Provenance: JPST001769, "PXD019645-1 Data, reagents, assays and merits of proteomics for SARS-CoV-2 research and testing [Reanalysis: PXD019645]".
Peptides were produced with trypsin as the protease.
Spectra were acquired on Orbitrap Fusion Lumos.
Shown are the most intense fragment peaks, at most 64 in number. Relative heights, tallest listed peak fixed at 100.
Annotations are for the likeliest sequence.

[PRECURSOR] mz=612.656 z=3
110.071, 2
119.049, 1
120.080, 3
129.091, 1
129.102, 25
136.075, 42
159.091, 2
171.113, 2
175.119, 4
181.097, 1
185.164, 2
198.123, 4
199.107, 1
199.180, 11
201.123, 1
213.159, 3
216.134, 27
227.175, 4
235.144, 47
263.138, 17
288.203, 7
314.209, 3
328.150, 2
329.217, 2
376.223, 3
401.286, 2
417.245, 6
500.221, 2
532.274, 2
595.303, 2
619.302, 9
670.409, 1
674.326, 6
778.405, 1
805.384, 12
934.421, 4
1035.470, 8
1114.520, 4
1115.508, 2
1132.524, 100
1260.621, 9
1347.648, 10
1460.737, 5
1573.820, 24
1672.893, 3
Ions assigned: Y immonium (136.075) | W immonium (159.091) | internal PT-CO (171.113) | y1 (175.119) | internal PT-H2O (181.097) | internal VL-CO (185.164) | internal SK-H2O (198.123) | internal PT (199.107) | internal LI-CO (199.180) | internal IS (201.123) | internal VL (213.159) | internal SK (216.134) | internal LI (227.175) | a2 (235.144) | b2 (263.138) | y2 (288.203) | internal LIS (314.209) | internal PTE (328.150) | internal ISK (329.217) | b3 (376.223) | y3 (417.245) | y4 (532.274) | y5 (619.302) | y11 2+ (674.326) | y13-H2O 2+ (778.405) | y6 (805.384) | y7 (934.421) | y8 (1035.470) | y9-H2O (1114.520) | y9-NH3 (1115.508) | y9 (1132.524) | y10 (1260.621) | y11 (1347.648) | y12 (1460.737) | y13 (1573.820) | y14 (1672.893)
Putative peptide: YVLISKPTEWSDELR
Match probability: 0.99
Alternatives: none close
Formula: C84H130N20O26; Theoretical neutral mass: 1834.9465 Da; Explained intensity: 91%